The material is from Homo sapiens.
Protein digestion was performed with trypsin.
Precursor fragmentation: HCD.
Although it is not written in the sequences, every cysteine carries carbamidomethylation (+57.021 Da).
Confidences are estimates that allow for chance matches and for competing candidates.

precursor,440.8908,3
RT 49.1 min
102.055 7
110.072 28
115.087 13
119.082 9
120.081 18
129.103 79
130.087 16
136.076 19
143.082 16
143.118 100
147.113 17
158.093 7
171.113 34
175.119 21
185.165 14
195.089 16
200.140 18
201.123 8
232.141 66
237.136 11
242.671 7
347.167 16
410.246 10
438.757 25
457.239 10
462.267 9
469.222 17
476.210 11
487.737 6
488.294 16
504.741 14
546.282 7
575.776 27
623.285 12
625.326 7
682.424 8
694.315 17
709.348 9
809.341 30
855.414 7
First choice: AVAAAKDAFEN[Deamidated]GR [very strong, 99%]
PTMs: deamidation on N11 | Theoretical neutral mass: 1319.6470 Da | Precursor mass error: +2.7 ppm | Organism: Homo sapiens | Observed mass: 1319.651 Da
Ions assigned: a2 at 143.118 | y2 at 232.141 | b2 at 171.113 | y7 at 809.341 | y11^2+ at 575.776 | y1 at 175.119 | imm F at 120.081 | int(AK) at 200.140 | y6 at 694.315 | y8^2+ at 469.222 | y3 at 347.167 | int(AA) at 143.082 | y9^2+ at 504.741 | int(AA-CO) at 115.087 | y5 at 623.285 | y4 at 476.210 | imm E at 102.055 | y1-NH3 at 158.093